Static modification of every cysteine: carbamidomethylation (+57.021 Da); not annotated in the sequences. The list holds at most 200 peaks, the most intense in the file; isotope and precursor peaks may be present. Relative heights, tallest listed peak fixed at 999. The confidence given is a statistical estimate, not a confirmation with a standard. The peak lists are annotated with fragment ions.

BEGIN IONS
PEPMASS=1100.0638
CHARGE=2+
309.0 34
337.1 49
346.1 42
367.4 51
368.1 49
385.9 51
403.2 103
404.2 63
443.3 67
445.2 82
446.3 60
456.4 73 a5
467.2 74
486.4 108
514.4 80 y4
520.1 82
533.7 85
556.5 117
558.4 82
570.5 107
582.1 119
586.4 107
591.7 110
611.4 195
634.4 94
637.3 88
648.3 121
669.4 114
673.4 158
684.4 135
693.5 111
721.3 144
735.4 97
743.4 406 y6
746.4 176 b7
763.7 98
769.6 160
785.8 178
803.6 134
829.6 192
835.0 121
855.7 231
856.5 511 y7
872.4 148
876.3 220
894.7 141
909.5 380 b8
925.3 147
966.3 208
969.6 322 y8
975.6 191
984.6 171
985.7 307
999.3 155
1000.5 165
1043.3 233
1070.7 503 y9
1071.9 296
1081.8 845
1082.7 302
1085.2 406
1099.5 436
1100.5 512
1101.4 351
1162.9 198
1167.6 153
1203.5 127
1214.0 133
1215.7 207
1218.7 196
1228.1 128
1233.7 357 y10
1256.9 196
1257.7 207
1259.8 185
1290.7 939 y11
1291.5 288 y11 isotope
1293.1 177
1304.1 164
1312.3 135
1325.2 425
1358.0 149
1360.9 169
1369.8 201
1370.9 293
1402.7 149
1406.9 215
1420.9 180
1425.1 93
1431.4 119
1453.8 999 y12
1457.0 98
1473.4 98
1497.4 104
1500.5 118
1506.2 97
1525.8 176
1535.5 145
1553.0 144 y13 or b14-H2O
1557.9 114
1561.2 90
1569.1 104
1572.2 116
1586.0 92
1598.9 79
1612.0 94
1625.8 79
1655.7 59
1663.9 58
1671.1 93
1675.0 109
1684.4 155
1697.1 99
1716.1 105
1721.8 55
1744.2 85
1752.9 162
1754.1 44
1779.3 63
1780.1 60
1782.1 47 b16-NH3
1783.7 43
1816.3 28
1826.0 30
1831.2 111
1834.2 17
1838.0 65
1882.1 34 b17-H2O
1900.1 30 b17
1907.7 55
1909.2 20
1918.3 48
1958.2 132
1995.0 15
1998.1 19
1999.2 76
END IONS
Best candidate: ALALDYVYGYTIINDITDR[Label:13C(6)15N(4)]
Certainty: secure, 99%
Mods: a heavy SILAC label on R19 | Monoisotopic mass: 2198.1135 Da | Cleavages seen: 9 of 18 | Protein's organism: Staphylococcus aureus

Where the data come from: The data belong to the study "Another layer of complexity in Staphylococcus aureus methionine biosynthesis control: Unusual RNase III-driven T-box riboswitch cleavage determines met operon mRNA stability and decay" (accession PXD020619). The origin of the sample is Staphylococcus aureus subsp. aureus str. Newman. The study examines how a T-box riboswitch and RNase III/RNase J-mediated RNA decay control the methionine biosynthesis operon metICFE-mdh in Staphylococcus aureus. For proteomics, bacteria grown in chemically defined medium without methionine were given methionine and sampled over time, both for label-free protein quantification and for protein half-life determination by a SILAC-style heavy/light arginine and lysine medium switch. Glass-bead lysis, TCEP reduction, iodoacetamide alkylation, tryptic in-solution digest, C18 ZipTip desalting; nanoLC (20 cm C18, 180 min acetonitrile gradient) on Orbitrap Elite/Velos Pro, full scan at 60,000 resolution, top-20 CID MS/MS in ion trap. Sample details: strain: Newman; material: cells; medium: chemically defined medium without methionine; treatment: methionine addition after methionine deprivation; dose: 10 mM methionine. The digesting enzyme was trypsin. Expect fragment mass errors of up to 0.5 m/z.